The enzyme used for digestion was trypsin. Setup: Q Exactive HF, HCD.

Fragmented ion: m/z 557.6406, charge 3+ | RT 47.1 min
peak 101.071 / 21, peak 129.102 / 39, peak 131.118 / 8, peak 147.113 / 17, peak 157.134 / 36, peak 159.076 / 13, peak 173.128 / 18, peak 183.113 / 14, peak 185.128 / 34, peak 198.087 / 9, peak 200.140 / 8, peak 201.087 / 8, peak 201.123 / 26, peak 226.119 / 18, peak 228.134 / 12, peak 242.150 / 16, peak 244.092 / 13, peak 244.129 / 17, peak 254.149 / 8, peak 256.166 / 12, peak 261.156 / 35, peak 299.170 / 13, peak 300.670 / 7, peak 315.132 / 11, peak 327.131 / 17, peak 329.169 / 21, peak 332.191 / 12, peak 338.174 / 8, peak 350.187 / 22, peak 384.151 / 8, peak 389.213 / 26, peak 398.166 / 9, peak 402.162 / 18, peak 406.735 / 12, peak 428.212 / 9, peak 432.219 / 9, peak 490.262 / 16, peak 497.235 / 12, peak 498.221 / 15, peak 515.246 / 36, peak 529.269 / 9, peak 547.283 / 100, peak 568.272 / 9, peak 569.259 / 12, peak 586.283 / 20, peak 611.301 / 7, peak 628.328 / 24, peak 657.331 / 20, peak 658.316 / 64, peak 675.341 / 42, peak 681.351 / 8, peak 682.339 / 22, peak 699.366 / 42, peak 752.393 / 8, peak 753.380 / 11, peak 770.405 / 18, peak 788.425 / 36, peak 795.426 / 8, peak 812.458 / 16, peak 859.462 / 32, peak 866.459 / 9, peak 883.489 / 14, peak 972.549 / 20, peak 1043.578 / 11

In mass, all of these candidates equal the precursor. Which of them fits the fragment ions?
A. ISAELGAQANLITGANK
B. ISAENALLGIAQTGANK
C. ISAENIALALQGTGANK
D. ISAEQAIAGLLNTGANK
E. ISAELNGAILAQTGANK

Answer: C
b and y ion matches: 7 for A, 12 for B, 18 for C, 7 for D and 8 for E.

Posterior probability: 99%
What each peak is:
101.071 → immonium Q
129.102 → y1-H2O
147.113 → y1
157.134 → int(IA-CO)
159.076 → int(SA)
173.128 → a2
183.113 → b2-H2O
185.128 → int(IA)
200.140 → int(NI-CO)
201.087 → int(AE)
201.123 → b2
228.134 → int(NI)
242.150 → int(LQ)
244.092 → int(EN)
244.129 → y2-NH3
254.149 → b3-H2O
256.166 → int(ALA)
261.156 → y2
299.170 → int(NIA)
315.132 → int(AEN)
329.169 → y7-H2O^2
332.191 → y3
338.174 → y7^2
389.213 → y4
402.162 → int(SAEN)
428.212 → int(AENI)
490.262 → y5
497.235 → b5-H2O
498.221 → b5-NH3
515.246 → b5
529.269 → y6-H2O
547.283 → y6
611.301 → b6-NH3
628.328 → b6
657.331 → y7-H2O
658.316 → y7-NH3
675.341 → y7
681.351 → b7-H2O
682.339 → b7-NH3
699.366 → b7
788.425 → y8
795.426 → b8-NH3
812.458 → b8
859.462 → y9
866.459 → b9-NH3
883.489 → b9
972.549 → y10
1043.578 → y11